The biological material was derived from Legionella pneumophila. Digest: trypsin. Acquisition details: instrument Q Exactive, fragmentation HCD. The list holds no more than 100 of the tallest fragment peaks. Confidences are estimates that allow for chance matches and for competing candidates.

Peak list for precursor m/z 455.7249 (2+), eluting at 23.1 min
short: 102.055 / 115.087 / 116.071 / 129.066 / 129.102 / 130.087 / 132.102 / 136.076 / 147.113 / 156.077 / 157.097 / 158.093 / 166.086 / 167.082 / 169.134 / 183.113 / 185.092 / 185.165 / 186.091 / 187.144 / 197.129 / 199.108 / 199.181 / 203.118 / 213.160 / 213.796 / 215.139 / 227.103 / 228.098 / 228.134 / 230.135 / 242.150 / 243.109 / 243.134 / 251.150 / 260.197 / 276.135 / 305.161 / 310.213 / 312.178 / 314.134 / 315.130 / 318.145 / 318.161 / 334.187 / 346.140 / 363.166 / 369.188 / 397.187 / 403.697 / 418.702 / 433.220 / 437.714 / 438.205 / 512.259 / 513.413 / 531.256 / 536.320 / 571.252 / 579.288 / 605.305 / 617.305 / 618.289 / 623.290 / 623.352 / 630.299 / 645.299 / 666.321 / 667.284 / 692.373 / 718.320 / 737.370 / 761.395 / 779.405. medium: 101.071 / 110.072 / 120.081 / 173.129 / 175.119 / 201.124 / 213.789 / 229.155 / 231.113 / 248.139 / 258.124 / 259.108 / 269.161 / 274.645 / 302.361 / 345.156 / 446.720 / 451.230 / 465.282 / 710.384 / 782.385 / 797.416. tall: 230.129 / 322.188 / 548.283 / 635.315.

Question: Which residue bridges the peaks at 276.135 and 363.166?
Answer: The gap equals 87.031 and corresponds to serine (S), which has a residue mass of 87.032.

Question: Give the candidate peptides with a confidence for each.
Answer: QFSPEFR (confidence 99%)

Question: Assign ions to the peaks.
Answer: [(101.07, "a1"), (102.06, "immonium E"), (120.08, "immonium F"), (157.10, "internal SP-CO"), (158.09, "y1-NH3"), (167.08, "internal SP-H2O"), (175.12, "y1"), (185.09, "internal SP"), (199.11, "internal PE-CO"), (227.10, "internal PE"), (248.14, "a2"), (258.12, "b2-H2O"), (259.11, "b2-NH3"), (274.65, "y4++"), (276.14, "b2"), (305.16, "y2-NH3"), (314.13, "internal SPE"), (318.16, "y5++"), (322.19, "y2"), (345.16, "b3-H2O"), (346.14, "b3-NH3"), (363.17, "b3"), (433.22, "y3-H2O"), (446.72, "prec-H2O++"), (451.23, "y3"), (531.26, "y4-NH3"), (548.28, "y4"), (571.25, "b5-H2O"), (617.31, "y5-H2O"), (618.29, "y5-NH3"), (635.32, "y5"), (718.32, "b6-H2O"), (782.39, "y6")]

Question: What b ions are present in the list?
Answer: b2 and b3.

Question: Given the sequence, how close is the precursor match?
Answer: Since the calculated m/z is 455.7245, the error works out to +0.9 ppm.

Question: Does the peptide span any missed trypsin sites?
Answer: No site was missed.

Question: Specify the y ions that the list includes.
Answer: y1, y2, y3, y4, y5 and y6.